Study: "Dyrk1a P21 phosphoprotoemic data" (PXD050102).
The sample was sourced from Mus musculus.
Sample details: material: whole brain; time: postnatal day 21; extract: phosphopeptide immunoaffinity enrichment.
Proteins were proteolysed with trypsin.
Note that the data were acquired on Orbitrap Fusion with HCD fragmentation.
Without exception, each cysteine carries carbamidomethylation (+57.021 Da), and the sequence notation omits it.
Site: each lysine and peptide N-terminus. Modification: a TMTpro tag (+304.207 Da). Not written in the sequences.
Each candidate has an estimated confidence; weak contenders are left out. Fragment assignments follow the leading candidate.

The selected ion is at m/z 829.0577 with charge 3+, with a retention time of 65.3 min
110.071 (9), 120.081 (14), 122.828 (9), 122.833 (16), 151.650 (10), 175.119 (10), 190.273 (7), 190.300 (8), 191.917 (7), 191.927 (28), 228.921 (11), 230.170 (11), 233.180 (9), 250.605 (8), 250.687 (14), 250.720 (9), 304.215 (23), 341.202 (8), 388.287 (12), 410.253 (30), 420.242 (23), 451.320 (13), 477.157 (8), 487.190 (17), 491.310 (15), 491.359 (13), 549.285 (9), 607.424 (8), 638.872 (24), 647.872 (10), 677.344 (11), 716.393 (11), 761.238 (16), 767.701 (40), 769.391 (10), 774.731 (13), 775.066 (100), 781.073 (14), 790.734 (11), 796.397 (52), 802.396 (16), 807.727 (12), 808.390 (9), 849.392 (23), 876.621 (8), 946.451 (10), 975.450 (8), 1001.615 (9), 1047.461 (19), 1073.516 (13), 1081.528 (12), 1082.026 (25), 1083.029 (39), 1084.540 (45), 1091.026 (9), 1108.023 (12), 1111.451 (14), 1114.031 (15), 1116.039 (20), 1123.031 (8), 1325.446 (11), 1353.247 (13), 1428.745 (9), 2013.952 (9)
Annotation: 451.320: y1, 607.424: y2, 304.215: y2^2, 410.253: y4^2, 420.242: b1, 549.285: b2, 677.344: b3, 849.392: b5, 1111.451: b7, 1001.615: y6-H3PO4, 638.872: y8-H3PO4^2, 1047.461: b7-CH4SO, 796.397: p-H3PO4^3, 807.727: p-CH4SO^3, 120.081: imm F
ID: DEQGDM(+15.99)DFQIS(+79.97)PDRK (prob. 0.99)
Elemental formula: C89[13C]14H164N23[15N]4O39PS | Matched intensity: 27% | Protein's organism: Mus musculus | Cleavage: one end was not made by the enzyme